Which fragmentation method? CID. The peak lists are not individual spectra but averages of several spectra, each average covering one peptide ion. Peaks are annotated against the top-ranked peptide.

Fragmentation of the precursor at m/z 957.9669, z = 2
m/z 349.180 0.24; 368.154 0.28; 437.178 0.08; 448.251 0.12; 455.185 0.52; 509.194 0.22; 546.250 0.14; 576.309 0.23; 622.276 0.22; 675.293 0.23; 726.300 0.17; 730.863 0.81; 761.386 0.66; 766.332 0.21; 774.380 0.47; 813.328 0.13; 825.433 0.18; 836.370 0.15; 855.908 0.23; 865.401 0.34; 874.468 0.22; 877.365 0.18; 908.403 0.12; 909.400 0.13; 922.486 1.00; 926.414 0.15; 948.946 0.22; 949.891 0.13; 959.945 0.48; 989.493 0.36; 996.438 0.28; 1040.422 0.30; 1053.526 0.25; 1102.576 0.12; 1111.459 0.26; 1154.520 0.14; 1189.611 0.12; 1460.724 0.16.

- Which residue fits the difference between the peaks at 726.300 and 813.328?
  The separation is 87.028, consistent with serine (S) at residue mass 87.032.

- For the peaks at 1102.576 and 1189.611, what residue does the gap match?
  The step is 87.035; serine (S) has residue mass 87.032 and matches it.

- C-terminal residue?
  Lysine (K).

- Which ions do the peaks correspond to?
  - y15(2+), 730.863
- y8, 761.386
- b4, 455.185
- y16(2+), 774.380
- y10, 989.493
- b3, 368.154
- y6, 576.309
- y17(2+), 855.908
- y9, 874.468
- parent-H2O(2+), 948.946
- b7, 726.300
- y15, 1460.724
- b9, 926.414
- b11, 1154.520
- b8, 813.328
- b9-H2O+i, 909.400
- y12, 1189.611
- y4, 448.251
- y11, 1102.576
- b9-H2O, 908.403
- b4-H2O, 437.178

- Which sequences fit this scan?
  1. GFYSPSSSIDIGQGAVAMK (0.99)

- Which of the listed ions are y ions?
  y4, y6, y8, y9, y10, y11, y12, y15, y16 and y17.